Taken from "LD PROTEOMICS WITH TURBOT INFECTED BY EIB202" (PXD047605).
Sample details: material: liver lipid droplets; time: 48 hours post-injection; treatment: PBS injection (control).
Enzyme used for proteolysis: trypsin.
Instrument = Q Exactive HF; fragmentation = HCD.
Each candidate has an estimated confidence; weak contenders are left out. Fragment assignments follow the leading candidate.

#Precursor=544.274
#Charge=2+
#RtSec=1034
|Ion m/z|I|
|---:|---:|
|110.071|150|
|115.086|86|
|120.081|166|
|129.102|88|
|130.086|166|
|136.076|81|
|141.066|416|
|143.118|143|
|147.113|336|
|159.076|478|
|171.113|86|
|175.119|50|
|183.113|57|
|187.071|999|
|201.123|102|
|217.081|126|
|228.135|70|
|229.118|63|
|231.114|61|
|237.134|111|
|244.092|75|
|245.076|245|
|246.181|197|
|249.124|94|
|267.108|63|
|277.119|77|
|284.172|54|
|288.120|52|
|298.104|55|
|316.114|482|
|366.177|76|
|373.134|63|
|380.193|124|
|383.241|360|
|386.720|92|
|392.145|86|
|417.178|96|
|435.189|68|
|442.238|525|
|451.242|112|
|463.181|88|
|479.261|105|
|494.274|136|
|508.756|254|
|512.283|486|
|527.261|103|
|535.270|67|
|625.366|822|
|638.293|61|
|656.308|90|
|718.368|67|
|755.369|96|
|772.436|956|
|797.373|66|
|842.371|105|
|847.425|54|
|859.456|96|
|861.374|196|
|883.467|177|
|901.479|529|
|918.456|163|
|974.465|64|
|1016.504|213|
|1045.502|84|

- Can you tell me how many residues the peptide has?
  The peptide is 9 residues long.

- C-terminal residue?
  Lysine, written K.

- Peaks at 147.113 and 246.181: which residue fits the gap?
  The peaks are 99.068 apart, matching valine (V) with residue mass 99.068.

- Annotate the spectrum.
    147.113 y1 +K
  246.181 y2 +V
  383.241 y3 +H
  512.283 y4 +E
  625.366 y5 +L
  772.436 y6 +F
  386.720 y6++
  901.479 y7 +E
  451.242 y7++
  1016.504 y8 +D
  508.756 y8++
  187.071 b2 +AD
  316.114 b3 +E
  463.181 b4 +F
  842.371 b7 +LEH
  129.102 y1-H2O
  130.086 y1-NH3
  494.274 y4-H2O
  883.467 y7-H2O
  442.238 y7-H2O++
  298.104 b3-H2O
  159.076 a2
  288.120 a3
  435.189 a4
  535.270 p-H2O++
  217.081 int DE-CO
  237.134 int HV
  245.076 int DE
  249.124 int EF-CO
  267.108 int EH
  277.119 int EF
  366.177 int EHV
  380.193 int LEH
  392.145 int DEF
  479.261 int LEHV
  527.261 int FLEH
  110.071 Imm-H
  120.081 Imm-F

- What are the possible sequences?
  ADEFLEHVK - high

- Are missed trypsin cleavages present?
  No, none.

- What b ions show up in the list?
  b2, b3, b4 and b7.

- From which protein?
  MACPF domain-containing protein (F2P81_016293, A0A6A4SHP5), residues 278 to 286 (not unique: other genes encoding it, 1).

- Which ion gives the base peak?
  m/z 187.071 is labelled b2, which refers to the first 2 residues (AD), charge 1+.